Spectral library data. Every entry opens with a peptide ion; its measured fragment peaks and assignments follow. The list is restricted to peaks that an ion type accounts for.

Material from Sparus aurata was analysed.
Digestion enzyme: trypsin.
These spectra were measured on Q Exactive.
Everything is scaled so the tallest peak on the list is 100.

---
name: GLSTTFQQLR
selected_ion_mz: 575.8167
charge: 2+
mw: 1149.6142
mass_to_charge: [84.0444, 86.0965, 101.0707, 120.0802, 143.1170, 158.0915, 171.1116, 175.1178, 240.1326, 258.1426, 288.2009, 416.2590, 544.3162, 691.3833, 792.4301, 893.4778, 980.5088]
intensity: [12, 100, 8, 17, 24, 4, 10, 18, 3, 3, 3, 3, 7, 10, 10, 4, 8]
ann: ["Q-NH3 immonium", "L/I immonium", "Q immonium", "F immonium", "a2", "y1-NH3", "b2", "y1", "b3-H2O", "b3", "y2", "y3", "y4", "y5", "y6", "y7", "y8"]
How sure: 99%